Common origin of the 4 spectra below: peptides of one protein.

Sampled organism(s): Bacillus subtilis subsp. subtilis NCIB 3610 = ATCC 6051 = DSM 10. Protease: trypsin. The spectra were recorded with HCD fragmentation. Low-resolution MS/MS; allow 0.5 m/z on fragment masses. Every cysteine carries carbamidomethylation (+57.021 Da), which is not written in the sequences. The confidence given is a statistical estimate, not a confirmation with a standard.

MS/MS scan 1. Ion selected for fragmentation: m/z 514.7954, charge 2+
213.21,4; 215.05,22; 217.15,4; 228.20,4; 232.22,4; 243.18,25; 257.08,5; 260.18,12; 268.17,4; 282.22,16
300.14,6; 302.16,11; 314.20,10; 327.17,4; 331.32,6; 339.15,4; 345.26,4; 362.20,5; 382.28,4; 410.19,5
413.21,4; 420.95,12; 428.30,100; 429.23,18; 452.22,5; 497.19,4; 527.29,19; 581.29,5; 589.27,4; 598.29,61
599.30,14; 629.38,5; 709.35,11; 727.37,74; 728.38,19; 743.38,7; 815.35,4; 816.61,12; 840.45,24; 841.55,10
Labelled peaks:
mz,ion
260.18,y_2 +LK
331.32,y_3 +A
428.30,y_4 +P
527.29,y_5 +V
598.29,y_6 +A
727.37,y_7 +E
840.45,y_8 +I
420.95,y_8^2
302.16,b_3 +GMI
243.18,y_2-NH3
314.20,y_3-NH3
410.19,y_4-H2O
581.29,y_6-NH3
709.35,y_7-H2O
413.21,b_4-H2O
429.23,y_4 iso1
599.30,y_6 iso1
728.38,y_7 iso1
841.55,y_8 iso1
Call: GMIEAVPALK
Confidence in the match: 99%
Next best: none in contention

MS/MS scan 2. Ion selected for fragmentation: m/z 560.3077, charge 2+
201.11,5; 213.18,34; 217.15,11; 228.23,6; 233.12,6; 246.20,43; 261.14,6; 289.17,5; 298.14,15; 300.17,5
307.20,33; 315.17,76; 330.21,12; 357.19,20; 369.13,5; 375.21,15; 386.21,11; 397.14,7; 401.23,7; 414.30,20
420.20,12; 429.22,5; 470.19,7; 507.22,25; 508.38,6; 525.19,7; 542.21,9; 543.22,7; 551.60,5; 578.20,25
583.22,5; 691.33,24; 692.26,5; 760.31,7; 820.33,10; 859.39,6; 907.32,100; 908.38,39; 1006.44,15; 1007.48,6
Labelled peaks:
mz,ion
307.20,y_2 +CK
420.20,y_3 +L
507.22,y_4 +S
578.20,y_5 +A
691.33,y_6 +L
820.33,y_7 +E
907.32,y_8 +S
1006.44,y_9 +V
213.18,b_2 +IV
300.17,b_3 +S
429.22,b_4 +E
542.21,b_5 +L
525.19,b_5-NH3
401.23,a_4
508.38,y_4 iso1
692.26,y_6 iso1
908.38,y_8 iso1
1007.48,y_9 iso1
Call: IVSELASLCK
Confidence in the match: 99%
Next best: none in contention

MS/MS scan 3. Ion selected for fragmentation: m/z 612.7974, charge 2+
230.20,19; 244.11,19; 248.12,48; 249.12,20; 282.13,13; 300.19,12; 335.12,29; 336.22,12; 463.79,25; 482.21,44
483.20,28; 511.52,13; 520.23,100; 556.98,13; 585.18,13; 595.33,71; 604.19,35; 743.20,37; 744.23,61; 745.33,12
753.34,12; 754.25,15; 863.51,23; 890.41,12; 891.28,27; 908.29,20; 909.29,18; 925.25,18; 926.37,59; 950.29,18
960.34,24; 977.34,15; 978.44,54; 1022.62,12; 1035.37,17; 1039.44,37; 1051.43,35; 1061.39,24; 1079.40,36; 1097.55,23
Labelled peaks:
mz,ion
248.12,y_2 +TK
335.12,y_3 +S
482.21,y_4 +F
753.34,y_6 +RD
925.25,y_8 +GD
520.23,y_9^2 +L
300.19,b_3 +GEL
743.20,b_7
890.41,b_8 +F
977.34,b_9 +S
908.29,y_8-NH3
282.13,b_3-H2O
960.34,b_9-NH3
1061.39,b_10-NH3
604.19,precursor-H2O^2
Call: GELGDRDFSTK
Confidence in the match: 99%
Next best: none in contention

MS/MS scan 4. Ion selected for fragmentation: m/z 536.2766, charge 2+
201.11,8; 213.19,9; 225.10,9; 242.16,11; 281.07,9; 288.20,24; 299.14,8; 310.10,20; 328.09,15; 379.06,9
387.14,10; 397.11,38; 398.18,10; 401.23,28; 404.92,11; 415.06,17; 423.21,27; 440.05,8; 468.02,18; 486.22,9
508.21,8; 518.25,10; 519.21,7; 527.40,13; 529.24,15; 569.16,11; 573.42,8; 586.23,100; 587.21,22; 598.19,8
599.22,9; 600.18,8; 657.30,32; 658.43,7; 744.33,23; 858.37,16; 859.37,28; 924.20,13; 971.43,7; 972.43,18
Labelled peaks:
mz,ion
288.20,y_2 +LR
401.23,y_3 +L
529.24,y_4 +Q
586.23,y_5 +G
657.30,y_6 +A
744.33,y_7 +S
328.09,b_3 +(-17.03)-QSE
415.06,b_4 +S
486.22,b_5 +A
310.10,b_3-H2O
397.11,b_4-H2O
468.02,b_5-H2O
387.14,a_4
527.40,precursor-H2O^2
398.18,b_4-H2O iso1
587.21,y_5 iso1
658.43,y_6 iso1
Call: (-17.03)-QSESAGQLLR
Confidence in the match: 99%
Next best: none in contention

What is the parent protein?
Uncharacterized protein YqjN (yqjN, P54551).

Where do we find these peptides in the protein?
GMIEAVPALK (174-183), GELGDRDFSTK (381-391), IVSELASLCK (392-401), QSESAGQLLR (536-545).

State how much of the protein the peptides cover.
Of the 547 residues in the protein, the peptides cover 41, or 7%.